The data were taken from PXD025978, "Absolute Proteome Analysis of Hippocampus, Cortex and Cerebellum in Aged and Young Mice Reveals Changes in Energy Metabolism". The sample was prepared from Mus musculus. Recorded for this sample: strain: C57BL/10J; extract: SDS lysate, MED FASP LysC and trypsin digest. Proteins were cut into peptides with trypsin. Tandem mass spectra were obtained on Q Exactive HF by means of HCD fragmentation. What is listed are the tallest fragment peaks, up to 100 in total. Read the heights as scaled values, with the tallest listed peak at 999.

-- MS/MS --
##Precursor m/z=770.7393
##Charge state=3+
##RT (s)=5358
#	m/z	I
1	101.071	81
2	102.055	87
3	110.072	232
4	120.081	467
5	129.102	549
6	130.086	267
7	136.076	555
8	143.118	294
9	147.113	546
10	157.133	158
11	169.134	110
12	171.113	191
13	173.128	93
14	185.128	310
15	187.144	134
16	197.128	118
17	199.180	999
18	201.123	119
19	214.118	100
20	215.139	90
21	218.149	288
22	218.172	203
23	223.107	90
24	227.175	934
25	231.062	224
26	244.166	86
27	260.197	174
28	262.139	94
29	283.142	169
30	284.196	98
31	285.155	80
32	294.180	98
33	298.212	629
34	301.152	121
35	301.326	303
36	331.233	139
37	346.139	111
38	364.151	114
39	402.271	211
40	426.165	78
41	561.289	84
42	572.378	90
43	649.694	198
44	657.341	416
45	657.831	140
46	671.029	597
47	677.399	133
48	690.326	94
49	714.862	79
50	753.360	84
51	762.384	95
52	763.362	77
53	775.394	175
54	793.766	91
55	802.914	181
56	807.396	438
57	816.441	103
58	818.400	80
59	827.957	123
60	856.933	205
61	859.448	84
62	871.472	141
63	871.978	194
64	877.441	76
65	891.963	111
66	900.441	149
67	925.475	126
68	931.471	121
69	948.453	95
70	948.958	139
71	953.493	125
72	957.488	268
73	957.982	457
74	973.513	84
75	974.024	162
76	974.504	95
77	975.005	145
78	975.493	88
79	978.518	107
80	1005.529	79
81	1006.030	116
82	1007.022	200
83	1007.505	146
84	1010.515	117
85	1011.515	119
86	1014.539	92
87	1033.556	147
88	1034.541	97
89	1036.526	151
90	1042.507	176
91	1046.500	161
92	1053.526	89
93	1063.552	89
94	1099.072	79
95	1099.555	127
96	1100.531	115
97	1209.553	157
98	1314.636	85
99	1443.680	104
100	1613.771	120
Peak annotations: 147.11 (y1) | 260.20 (y2) | 331.23 (y3) | 402.27 (y4) | 572.38 (y6) | 816.44 (y8) | 953.49 (y9) | 1100.53 (y10) | 1314.64 (y12) | 657.83 (y12²⁺) | 1443.68 (y13) | 1613.77 (y15) | 807.40 (y15²⁺) | 856.93 (y16²⁺) | 900.44 (y17²⁺) | 1042.51 (y20²⁺) | 1099.07 (y21²⁺) | 227.18 (b2) | 298.21 (b3) | 129.10 (y1-H2O) | 130.09 (y1-NH3) | 775.39 (y15-CH4SO²⁺) | 948.45 (y18-H2O²⁺) | 948.96 (y18-NH3²⁺) | 1010.52 (y20-CH4SO²⁺) | 199.18 (a2) | 283.14 (internal-VNS-H2O) | 284.20 (internal-LAV) | 285.16 (internal-AVN) | 301.15 (internal-VNS) | 102.06 (immonium E) | 110.07 (immonium H)
Possible sequences:
- ILAVNSVGLEDVM(ox)HEDAVAALK | 99%
Modified residues: oxidation on M13; Calculated mass: 2309.1937 Da; Mass error: +1.0 ppm; Precursor neutral mass: 2309.196 Da; Stretches of unproven order: V4-N5, G8-L9, D11-V12, E15-D16, A17-V18